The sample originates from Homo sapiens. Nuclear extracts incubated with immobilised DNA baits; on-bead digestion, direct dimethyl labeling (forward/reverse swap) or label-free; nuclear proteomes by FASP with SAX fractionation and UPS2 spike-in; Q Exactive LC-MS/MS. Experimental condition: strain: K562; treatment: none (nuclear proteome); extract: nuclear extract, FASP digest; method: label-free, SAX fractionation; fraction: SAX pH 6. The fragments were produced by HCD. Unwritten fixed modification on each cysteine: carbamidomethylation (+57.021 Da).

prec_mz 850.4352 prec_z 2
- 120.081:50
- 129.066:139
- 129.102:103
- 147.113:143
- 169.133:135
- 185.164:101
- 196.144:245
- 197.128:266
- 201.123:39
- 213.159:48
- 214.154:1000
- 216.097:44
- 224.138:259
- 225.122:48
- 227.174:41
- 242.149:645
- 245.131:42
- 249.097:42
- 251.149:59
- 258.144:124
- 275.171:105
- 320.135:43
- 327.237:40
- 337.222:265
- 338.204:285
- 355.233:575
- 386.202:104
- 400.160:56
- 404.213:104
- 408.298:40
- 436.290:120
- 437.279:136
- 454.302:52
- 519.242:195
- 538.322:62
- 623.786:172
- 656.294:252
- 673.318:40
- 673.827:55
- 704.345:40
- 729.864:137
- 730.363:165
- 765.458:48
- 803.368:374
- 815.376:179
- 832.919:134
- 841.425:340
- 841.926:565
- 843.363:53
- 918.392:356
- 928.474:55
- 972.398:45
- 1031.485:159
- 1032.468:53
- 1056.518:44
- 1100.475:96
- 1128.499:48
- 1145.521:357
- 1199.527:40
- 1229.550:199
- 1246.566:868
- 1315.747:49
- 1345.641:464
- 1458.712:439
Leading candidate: QILVTNLDFHDEQK 0.99
Modified residues: none
Calculated monoisotopic mass: 1698.8577 Da
Precursor error: -1.1 ppm
Intensity explained: 84%
Bonds covered: 12 of 13
Observed mass: 1698.856 Da
Explained peaks: {"214.154": "a2", "1246.566": "y10", "242.149": "b2", "355.233": "b3", "841.926": "p-NH3++", "1345.641": "y11", "1458.712": "y12", "803.368": "y6", "1145.521": "y9", "918.392": "y7", "841.425": "p-H2O++", "338.204": "b3-NH3", "337.222": "b3-H2O", "224.138": "b2-H2O", "656.294": "y5", "1229.550": "y10-NH3", "519.242": "y4", "623.786": "y10++", "730.363": "y12++ isotope", "1031.485": "y8", "147.113": "y1", "729.864": "y12++", "437.279": "b4-NH3", "258.144": "y2-NH3", "436.290": "b4-H2O", "275.171": "y2", "386.202": "y3-H2O", "404.213": "y3", "129.102": "y1-H2O", "185.164": "internal-LV-CO", "538.322": "b5-NH3", "400.160": "internal-DFH", "454.302": "b4", "120.081": "imm F", "213.159": "internal-LV", "1128.499": "y9-NH3", "225.122": "b2-NH3", "216.097": "internal-TN", "227.174": "internal-IL", "673.318": "y11++", "327.237": "a3", "704.345": "b12-H2O++", "201.123": "internal-VT"}